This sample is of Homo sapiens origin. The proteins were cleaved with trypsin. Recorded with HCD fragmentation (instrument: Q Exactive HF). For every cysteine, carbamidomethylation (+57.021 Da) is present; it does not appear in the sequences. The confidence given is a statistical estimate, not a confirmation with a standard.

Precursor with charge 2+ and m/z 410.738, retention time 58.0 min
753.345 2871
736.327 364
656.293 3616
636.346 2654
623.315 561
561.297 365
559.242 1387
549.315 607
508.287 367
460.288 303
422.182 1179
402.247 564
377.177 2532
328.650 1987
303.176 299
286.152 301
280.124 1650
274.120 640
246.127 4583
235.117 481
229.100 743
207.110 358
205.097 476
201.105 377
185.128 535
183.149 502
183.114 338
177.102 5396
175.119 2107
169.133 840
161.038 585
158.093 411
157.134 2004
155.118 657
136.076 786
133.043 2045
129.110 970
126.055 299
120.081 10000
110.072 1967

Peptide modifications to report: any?
No, nothing to report.

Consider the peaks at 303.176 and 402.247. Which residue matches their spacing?
The gap comes to 99.071. The residue that fits is valine (V), residue mass 99.068.

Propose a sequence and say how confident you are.
ALSFVQR
Reliability: 99%

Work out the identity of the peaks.
120.081: immonium F
157.134: a_2
158.093: y_1-NH3
175.119: y_1
185.128: b_2
286.152: y_2-NH3
303.176: y_2
402.247: y_3
549.315: y_4
636.346: y_5

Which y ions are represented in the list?
y1, y2, y3, y4 and y5.

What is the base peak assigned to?
The peak at m/z 120.081 comes from immonium F, that is, the immonium ion of phenylalanine.

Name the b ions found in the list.
b2.

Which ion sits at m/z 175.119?
It is y_1 at m/z 175.119: the last residue (R), charge 1+.